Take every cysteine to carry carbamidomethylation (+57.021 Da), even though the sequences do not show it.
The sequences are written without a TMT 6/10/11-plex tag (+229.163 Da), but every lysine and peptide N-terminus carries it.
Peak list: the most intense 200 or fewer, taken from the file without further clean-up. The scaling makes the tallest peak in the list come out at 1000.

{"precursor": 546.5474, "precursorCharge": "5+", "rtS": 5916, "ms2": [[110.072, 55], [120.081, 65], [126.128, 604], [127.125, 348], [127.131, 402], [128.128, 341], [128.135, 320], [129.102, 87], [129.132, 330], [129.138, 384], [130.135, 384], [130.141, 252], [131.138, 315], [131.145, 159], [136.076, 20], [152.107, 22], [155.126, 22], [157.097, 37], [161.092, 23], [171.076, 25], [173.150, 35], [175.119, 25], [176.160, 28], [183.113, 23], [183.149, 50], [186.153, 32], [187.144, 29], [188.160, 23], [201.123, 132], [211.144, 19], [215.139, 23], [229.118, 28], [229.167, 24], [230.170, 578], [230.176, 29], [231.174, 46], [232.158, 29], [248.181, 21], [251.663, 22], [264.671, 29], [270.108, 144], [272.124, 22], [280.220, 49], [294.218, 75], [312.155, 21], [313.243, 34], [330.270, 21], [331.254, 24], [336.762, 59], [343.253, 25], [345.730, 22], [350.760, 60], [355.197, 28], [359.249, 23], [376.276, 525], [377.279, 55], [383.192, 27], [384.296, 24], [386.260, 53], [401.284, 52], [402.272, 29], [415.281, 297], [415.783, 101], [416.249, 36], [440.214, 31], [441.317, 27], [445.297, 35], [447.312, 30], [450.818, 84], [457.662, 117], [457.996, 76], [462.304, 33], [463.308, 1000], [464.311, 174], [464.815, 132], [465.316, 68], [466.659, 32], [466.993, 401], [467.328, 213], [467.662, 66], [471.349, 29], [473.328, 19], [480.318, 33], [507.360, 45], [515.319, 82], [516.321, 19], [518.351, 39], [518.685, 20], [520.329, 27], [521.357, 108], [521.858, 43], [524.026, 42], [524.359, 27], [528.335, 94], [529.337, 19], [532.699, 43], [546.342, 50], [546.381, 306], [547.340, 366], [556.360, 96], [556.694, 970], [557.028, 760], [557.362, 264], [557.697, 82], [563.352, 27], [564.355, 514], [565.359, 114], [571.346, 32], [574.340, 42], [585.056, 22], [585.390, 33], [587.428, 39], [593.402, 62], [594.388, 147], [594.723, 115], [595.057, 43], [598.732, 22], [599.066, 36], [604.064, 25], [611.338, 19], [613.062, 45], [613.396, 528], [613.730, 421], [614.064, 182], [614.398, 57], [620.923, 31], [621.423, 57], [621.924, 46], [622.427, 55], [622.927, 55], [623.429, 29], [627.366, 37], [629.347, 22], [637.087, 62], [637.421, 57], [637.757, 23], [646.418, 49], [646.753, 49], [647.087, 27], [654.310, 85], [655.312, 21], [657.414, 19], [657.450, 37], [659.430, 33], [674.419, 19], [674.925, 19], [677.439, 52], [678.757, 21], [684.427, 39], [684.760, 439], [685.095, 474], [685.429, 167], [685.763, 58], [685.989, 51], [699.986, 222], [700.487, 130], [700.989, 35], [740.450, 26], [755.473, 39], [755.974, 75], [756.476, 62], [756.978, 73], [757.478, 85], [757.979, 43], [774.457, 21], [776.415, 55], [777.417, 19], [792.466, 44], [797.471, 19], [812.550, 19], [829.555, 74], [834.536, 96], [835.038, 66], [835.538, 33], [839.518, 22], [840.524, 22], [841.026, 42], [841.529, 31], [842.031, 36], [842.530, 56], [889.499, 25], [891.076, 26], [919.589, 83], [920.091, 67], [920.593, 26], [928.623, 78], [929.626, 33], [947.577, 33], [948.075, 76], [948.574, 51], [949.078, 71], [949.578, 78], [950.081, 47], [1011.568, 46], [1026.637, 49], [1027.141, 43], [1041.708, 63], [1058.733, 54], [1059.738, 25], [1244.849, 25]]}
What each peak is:
- 376.276: y1 +K
- 463.308: y2 +S
- 232.158: y2²⁺
- 564.355: y3 +T
- 677.439: y4 +L
- 792.466: y5 +D
- 587.428: b1 +K
- 294.218: b1²⁺
- 350.760: b2²⁺ +I
- 829.555: b3 +E
- 415.281: b3²⁺
- 928.623: b4 +V
- 1041.708: b5 +I
- 521.357: b5²⁺
- 699.986: b6²⁺ +K
- 466.993: b6³⁺
- 518.351: b8³⁺ +PG
- 834.536: b9²⁺ +D
- 556.694: b9³⁺
- 891.076: b10²⁺ +L
- 594.388: b10³⁺
- 919.589: b11²⁺ +G
- 613.396: b11³⁺
- 646.418: b12³⁺ +V
- 1026.637: b13²⁺ +D
- 684.760: b13³⁺
- 359.249: y1-NH3
- 445.297: y2-H2O
- 546.342: y3-H2O
- 659.430: y4-H2O
- 774.457: y5-H2O
- 129.102: GV-CO internal
- 157.097: GV internal
- 187.144: LT-CO internal
- 201.123: EV-CO internal
- 215.139: LT internal
- 229.118: EV internal
- 270.108: PGD internal
- 272.124: GVD internal
- 383.192: PGDL internal
- 440.214: PGDLG internal
- 471.349: IK internal
- 627.366: KPGD internal
- 230.170: whole tag
- 126.128: reporter ion
- 127.125: reporter ion
- 127.131: reporter ion
- 128.128: reporter ion
- 128.135: reporter ion
- 129.132: reporter ion
- 129.138: reporter ion
- 130.135: reporter ion
- 130.141: reporter ion
- 131.138: reporter ion
- 131.145: reporter ion
- 231.174: whole tag+i
- 377.279: y1+i
- 415.783: b3²⁺+i
- 464.311: y2+i
- 465.316: y2+2i
- 467.328: b6³⁺+i
- 467.662: b6³⁺+2i
- 518.685: b8³⁺+i
- 521.858: b5²⁺+i
- 557.028: b9³⁺+i
- 557.362: b9³⁺+2i
- 557.697: b9³⁺+3i
- 565.359: y3+i
- 594.723: b10³⁺+i
- 595.057: b10³⁺+2i
- 613.730: b11³⁺+i
- 614.064: b11³⁺+2i
- 614.398: b11³⁺+3i
- 646.753: b12³⁺+i
- 647.087: b12³⁺+2i
- 685.095: b13³⁺+i
- 685.429: b13³⁺+2i
- 685.763: b13³⁺+3i
- 700.487: b6²⁺+i
- 700.989: b6²⁺+2i
- 835.038: b9²⁺+i
- 835.538: b9²⁺+2i
- 920.091: b11²⁺+i
- 920.593: b11²⁺+2i
- 929.626: b4+i
- 1027.141: b13²⁺+i
ID: KIEVIKPGDLGVDLTSK (confidence 99%)
Mods: only the fixed ones
Precursor mass error: +3.1 ppm
Stretches of unproven order: P7-G8

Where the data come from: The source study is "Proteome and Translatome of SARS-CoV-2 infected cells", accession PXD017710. The specimen is from Homo sapiens. Sample conditions: run type: fraction series; material: cells; fraction: 7. The proteins had been digested by trypsin. Mass spectrometer: Q Exactive HF. Fragmentation method: HCD.